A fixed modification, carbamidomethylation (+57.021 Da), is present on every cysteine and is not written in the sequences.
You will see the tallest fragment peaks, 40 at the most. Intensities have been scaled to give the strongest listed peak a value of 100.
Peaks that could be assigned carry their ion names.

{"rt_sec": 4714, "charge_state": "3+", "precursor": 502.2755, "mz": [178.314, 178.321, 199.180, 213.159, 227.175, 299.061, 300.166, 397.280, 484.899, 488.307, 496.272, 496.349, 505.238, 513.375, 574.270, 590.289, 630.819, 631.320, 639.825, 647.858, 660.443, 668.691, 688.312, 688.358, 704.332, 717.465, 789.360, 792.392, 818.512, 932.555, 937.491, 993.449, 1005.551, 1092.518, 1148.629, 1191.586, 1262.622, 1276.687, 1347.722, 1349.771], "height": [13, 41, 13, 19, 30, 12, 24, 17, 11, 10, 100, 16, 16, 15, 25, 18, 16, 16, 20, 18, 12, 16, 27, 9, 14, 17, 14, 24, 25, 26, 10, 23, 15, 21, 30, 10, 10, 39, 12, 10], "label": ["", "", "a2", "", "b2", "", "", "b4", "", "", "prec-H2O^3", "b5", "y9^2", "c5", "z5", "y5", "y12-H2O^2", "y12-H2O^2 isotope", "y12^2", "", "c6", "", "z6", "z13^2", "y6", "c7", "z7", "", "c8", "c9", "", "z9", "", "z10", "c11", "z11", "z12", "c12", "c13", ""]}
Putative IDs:
* LIAVVFGTNSEQAR - 99%
Modifications: none
Elemental formula: C66H109N19O21
Mass error: +0.1 ppm
Share of listed intensity explained: 73%
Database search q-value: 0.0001
Residues whose order the peaks leave open: S10-E11

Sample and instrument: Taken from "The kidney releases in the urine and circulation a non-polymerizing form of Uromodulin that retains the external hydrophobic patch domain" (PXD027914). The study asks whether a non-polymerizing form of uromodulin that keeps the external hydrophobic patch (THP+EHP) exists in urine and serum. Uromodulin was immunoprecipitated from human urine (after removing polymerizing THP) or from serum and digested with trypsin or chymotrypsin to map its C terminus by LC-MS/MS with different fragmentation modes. Sample conditions: organism: Homo sapiens; method: Orbitrap Fusion Lumos, trypsin digest, EThcD. Digestion was done with trypsin. Fragmentation was carried out by EThcD.